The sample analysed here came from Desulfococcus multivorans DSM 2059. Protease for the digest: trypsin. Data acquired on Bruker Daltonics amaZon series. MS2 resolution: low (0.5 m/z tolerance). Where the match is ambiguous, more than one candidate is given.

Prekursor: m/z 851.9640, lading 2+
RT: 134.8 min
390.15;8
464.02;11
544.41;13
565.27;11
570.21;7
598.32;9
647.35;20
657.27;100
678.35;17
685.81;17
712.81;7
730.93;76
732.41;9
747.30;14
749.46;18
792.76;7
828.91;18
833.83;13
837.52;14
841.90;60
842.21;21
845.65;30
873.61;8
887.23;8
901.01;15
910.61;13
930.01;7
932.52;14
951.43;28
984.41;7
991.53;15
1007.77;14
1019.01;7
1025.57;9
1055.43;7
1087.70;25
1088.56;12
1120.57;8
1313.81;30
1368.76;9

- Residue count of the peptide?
  Peptide length = 15 residues.

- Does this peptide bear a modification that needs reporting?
  No reportable modification.

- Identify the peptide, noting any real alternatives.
  EIFPEPQAILTETSK
P(correct): 98%
Lower-ranked matches: n/a

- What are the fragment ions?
  - b3, 390.15
- y4, 464.02
- y10²⁺, 544.41
- y5, 565.27
- b5-H2O, 598.32
- y12²⁺, 657.27
- y6, 678.35
- y13²⁺, 730.93
- b9, 1025.57
- y10, 1087.70
- y10 iso1, 1088.56
- b10-H2O, 1120.57
- y12, 1313.81
- b12, 1368.76

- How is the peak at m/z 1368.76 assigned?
  The ion at m/z 1368.76 is b12, corresponding to the first 12 residues (EIFPEPQAILTE), charge 1+.